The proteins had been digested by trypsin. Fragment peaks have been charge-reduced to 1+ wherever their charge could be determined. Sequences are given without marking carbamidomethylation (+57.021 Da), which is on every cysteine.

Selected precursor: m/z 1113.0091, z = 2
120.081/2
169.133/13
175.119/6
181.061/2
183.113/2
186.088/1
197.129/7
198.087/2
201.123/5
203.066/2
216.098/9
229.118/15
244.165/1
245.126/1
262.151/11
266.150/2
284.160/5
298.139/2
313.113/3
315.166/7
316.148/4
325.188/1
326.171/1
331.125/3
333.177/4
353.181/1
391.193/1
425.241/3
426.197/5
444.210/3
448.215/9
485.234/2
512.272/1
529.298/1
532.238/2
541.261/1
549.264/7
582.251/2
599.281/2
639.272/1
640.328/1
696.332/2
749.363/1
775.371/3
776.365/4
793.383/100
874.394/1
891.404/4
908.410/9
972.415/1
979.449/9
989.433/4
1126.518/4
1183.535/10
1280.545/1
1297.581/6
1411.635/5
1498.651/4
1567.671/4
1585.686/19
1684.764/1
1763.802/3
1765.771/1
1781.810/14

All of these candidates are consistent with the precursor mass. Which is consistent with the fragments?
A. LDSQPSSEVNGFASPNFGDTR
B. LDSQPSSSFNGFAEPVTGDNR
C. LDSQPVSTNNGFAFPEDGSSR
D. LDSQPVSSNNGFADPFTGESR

The answer is LDSQPVSSNNGFADPFTGESR, option D. How many b and y ions does each candidate match? 10 for A, 8 for B, 12 for C and 23 for D.

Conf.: near certain, 99%
Explained peaks: [(175.119, "y1"), (262.151, "y2"), (391.193, "y3"), (448.215, "y4"), (549.264, "y5"), (696.332, "y6"), (793.383, "y7"), (908.410, "y8"), (979.449, "y9"), (1126.518, "y10"), (1183.535, "y11"), (1297.581, "y12"), (1411.635, "y13"), (1498.651, "y14"), (1585.686, "y15"), (1684.764, "y16"), (1781.810, "y17"), (891.404, "y17++"), (229.118, "b2"), (316.148, "b3"), (444.210, "b4"), (541.261, "b5"), (640.328, "b6"), (245.126, "y2-NH3"), (532.238, "y5-NH3"), (775.371, "y7-H2O"), (1280.545, "y12-NH3"), (1567.671, "y15-H2O"), (1763.802, "y17-H2O"), (298.139, "b3-H2O"), (426.197, "b4-H2O"), (201.123, "a2"), (169.133, "internal PV-CO"), (197.129, "internal PV"), (198.087, "internal SQ-H2O"), (203.066, "internal DS"), (216.098, "internal SQ"), (266.150, "internal PVS-H2O"), (284.160, "internal PVS"), (313.113, "internal DSQ-H2O"), (325.188, "internal QPV"), (331.125, "internal DSQ"), (485.234, "internal PVSSN"), (599.281, "internal PVSSNN"), (120.081, "imm. F")]